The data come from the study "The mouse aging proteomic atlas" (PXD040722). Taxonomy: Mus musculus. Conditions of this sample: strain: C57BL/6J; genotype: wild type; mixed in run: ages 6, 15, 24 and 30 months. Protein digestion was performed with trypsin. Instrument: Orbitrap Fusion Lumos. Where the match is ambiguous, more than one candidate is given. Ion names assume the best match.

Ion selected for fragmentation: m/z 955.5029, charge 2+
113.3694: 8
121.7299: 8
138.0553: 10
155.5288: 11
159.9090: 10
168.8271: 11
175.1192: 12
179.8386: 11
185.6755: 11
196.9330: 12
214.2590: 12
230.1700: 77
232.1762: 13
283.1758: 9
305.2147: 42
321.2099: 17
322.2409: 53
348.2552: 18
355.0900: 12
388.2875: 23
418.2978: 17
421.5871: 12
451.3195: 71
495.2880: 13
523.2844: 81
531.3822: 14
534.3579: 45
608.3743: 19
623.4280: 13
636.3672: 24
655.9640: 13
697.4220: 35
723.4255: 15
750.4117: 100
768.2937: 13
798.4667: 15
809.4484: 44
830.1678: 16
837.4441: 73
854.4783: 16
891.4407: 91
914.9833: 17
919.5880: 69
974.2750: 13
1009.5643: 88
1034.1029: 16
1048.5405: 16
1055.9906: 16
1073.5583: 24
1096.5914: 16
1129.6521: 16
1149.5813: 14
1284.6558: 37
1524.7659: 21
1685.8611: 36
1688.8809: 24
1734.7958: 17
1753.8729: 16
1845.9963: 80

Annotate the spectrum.
451.32 (y1), 1073.56 (y6), 523.28 (b1), 636.37 (b2), 750.41 (b3), 837.44 (b4), 1048.54 (b6), 1149.58 (b7), 534.36 (y2-CH4SO), 697.42 (y3-CH4SO), 798.47 (y4-CH4SO), 1009.56 (y6-CH4SO), 1096.59 (y7-CH4SO), 495.29 (a1), 608.37 (a2), 809.45 (a4), 305.21 (intact tag)

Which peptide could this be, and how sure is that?
[TMTpro]-W[Dioxidation]LNSPNTYM[Oxidation]K[TMTpro]
Certainty: probable, 90%
Could also be: none

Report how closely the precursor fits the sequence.
A theoretical m/z of 955.5023 puts the error at +0.6 ppm.

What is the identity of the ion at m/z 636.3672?
Ion b2 is the peak at m/z 636.3672: the first 2 residues (WL), charge 1+.

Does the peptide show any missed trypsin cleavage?
Missed cleavages: none.

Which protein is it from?
Gamma-adducin (Add3, Q9QYB5), residues 439 to 448.